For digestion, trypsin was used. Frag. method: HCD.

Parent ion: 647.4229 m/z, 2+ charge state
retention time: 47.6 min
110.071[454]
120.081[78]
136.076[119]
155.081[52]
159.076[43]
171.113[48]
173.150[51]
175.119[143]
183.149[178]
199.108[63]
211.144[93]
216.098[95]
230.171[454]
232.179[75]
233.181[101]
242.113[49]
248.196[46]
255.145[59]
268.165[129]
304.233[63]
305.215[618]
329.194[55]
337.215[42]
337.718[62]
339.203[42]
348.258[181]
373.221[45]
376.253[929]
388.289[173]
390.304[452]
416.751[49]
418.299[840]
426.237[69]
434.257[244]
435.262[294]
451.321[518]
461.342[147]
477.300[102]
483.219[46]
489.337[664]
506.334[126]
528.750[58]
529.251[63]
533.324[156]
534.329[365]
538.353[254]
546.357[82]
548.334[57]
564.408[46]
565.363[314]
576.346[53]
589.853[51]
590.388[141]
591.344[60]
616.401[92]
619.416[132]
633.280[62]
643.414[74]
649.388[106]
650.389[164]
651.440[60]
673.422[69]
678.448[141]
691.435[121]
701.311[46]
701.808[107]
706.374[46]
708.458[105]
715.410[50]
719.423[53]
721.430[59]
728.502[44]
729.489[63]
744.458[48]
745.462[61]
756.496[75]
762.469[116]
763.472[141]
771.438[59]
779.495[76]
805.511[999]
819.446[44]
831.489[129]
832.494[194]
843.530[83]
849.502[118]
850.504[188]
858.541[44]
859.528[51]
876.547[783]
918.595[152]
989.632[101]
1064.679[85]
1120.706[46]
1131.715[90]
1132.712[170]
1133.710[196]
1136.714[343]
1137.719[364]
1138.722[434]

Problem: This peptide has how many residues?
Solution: Residue count: 7.

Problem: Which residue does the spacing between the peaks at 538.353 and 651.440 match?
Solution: The gap amounts to 113.087; the matching residue is leucine or isoleucine (L/I) at residue mass 113.084.

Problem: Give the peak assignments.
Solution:
451.321  y1
538.353  y2
651.440  y3
708.458  y4
805.511  y5
918.595  y6
376.253  b1
489.337  b2
643.414  b4
756.496  b5
843.530  b6
691.435  y4-NH3
348.258  a1
461.342  a2
728.502  a5
268.165  int LPG
305.215  whole tag

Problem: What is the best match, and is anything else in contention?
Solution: (+304.21)-ALPGLSK(+304.21)
Certainty: 99%

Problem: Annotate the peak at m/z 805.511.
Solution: Ion: y5. m/z: 805.511. Corresponds to the last 5 residues (PGLSK), charge 1+.